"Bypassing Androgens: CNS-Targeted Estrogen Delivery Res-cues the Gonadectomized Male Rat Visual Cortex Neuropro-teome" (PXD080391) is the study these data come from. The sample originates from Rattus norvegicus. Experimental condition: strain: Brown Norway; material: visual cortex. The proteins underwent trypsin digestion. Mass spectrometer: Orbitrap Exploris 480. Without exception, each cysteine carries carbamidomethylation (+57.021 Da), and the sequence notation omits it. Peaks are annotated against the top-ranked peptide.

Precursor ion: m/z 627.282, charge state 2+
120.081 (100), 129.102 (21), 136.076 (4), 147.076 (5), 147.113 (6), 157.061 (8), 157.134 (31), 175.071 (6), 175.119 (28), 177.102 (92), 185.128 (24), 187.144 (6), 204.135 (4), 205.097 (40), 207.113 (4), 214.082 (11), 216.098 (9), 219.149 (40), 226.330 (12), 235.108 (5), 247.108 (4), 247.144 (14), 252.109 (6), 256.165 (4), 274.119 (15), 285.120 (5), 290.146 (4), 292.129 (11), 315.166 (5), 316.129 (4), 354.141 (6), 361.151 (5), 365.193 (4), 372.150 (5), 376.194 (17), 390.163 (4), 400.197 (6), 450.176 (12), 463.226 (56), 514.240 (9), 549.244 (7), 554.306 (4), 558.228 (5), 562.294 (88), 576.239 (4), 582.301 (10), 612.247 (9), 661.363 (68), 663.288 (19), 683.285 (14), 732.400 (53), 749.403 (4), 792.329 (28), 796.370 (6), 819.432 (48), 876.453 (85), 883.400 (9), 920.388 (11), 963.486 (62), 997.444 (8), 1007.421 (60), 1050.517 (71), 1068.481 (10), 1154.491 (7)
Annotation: immonium F = 120.081, y1 = 175.119, a2 = 219.149, b2 = 247.144, y2 = 290.146, internal QEN-18 = 354.141, internal QEN = 372.150, y3 = 450.176, y4 = 549.244, y5 = 663.288, y6 = 792.329, y7 = 920.388, y8 = 1007.421, y9 = 1154.491
Candidates:
1) VFSQENVCDR (99%)
PTMs: only the fixed ones; Explained intensity: 26%; Cleavages seen: 9 of 9; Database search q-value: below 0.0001; Protein's organism: Rattus norvegicus; Neutral mass: 1252.549 Da; Residues the ladder does not order: none